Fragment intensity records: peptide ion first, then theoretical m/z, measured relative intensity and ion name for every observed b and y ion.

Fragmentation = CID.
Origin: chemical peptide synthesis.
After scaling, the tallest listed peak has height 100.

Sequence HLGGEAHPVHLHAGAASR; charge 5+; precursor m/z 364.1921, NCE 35
126.079 1 b2^2+
131.579 1 y2^2+
167.098 5 y3^2+
175.119 2 y1
183.100 1 b4^2+
202.616 2 y4^2+
231.127 1 y5^2+
247.622 1 b5^2+
251.150 11 b2
262.151 37 y2
266.646 5 y6^2+
283.140 1 b6^2+
300.156 1 b9^3+
307.167 4 y9^3+
308.172 2 b3
333.188 36 y3
335.175 4 y7^2+
340.190 11 y10^3+
345.842 7 b10^3+
351.670 10 b7^2+
365.193 1 b4
372.540 8 y11^3+
383.537 1 b11^3+
391.717 5 y8^2+
404.225 12 y4
418.227 13 y12^3+
429.223 39 b12^3+
441.906 16 y13^3+
449.730 4 b9^2+
452.902 8 b13^3+
460.246 6 y9^2+
461.247 8 y5
471.909 100 b14^3+
484.920 3 y14^3+
494.236 17 b5
495.588 95 b15^3+
503.927 4 y15^3+
509.781 1 y10^2+
518.260 4 b10^2+
519.267 5 b16^3+
522.934 6 y16^3+
532.284 2 y6
548.278 1 b17^3+
558.307 10 y11^2+
560.629 1 y17^3+
565.273 3 b6
574.802 4 b11^2+
643.331 1 b12^2+
662.355 1 y13^2+
669.343 1 y7
702.332 1 b7
707.360 1 b14^2+
742.879 1 b15^2+
755.387 1 y15^2+
782.427 1 y8
898.453 1 b9
919.486 1 y9

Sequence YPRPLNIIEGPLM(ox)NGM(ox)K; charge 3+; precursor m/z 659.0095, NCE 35
209.116 1 b3^2+
233.110 2 y4^2+
261.123 4 b2
294.148 3 y2
314.184 4 b5^2+
351.170 5 y3
363.170 2 y6^2+
371.206 10 b6^2+
411.696 21 y7^2+
417.224 9 b3
427.748 39 b7^2+
440.207 55 y8^2+
465.213 12 y4
484.290 54 b8^2+
504.728 27 y9^2+
514.277 9 b4
548.811 100 b9^2+
561.270 14 y10^2+
577.322 100 b10^2+
612.248 18 y5
627.361 72 b5
682.390 14 b12^2+
725.332 8 y6
731.376 23 y13^2+
741.404 29 b6
755.908 24 b13^2+
822.385 53 y7
841.440 11 b15^2+
854.488 24 b7
879.406 68 y8
906.479 11 y16^2+
914.958 33 b16^2+
967.572 14 b8
1008.449 40 y9
1096.615 20 b9
1121.533 7 y10
1153.636 15 b10
1234.617 1 y11
1363.773 1 b12

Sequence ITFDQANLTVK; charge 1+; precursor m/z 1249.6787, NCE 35
347.229 1 y3
362.207 1 b3
460.313 11 y4
477.234 5 b4
574.356 27 y5
605.293 6 b5
645.393 23 y6
676.330 13 b6
773.452 100 y7
790.373 33 b7
888.479 18 y8
903.457 39 b8
1004.505 16 b9
1035.547 21 y9
1103.573 17 b10
1136.595 7 y10

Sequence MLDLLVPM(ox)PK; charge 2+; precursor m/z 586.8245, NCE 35
244.166 6 y2
245.132 10 b2
294.165 1 y5^2+
350.707 1 y6^2+
360.159 25 b3
391.201 7 y3
407.249 1 y7^2+
464.762 1 y8^2+
473.243 37 b4
488.254 100 y4
521.304 1 y9^2+
587.322 1 y5
685.395 69 b6
700.406 49 y6
782.448 1 b7
813.490 10 y7
928.517 31 y8
929.483 18 b8
1026.536 1 b9
1041.601 2 y9

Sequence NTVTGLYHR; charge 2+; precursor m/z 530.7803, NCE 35
175.119 5 y1
216.098 20 b2
312.178 9 y2
315.166 13 b3
323.177 2 y5^2+
373.701 6 y6^2+
416.214 9 b4
423.235 33 y7^2+
443.725 1 b8^2+
473.759 17 y8^2+
475.241 25 y3
586.320 2 b6
588.325 8 y4
645.347 47 y5
746.394 100 y6
749.383 1 b7
845.463 34 y7
886.442 6 b8
946.510 1 y8

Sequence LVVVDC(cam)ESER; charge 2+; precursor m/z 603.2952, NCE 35
175.119 1 y1
213.160 31 b2
304.162 3 y2
312.228 35 b3
391.194 8 y3
398.151 1 y6^2+
411.297 15 b4
447.685 1 y7^2+
497.219 74 y8^2+
520.236 5 y4
526.324 11 b5
546.753 5 y9^2+
680.267 22 y5
686.354 2 b6
795.294 85 y6
815.397 5 b7
894.362 82 y7
902.429 3 b8
993.431 100 y8
1031.471 3 b9
1092.499 1 y9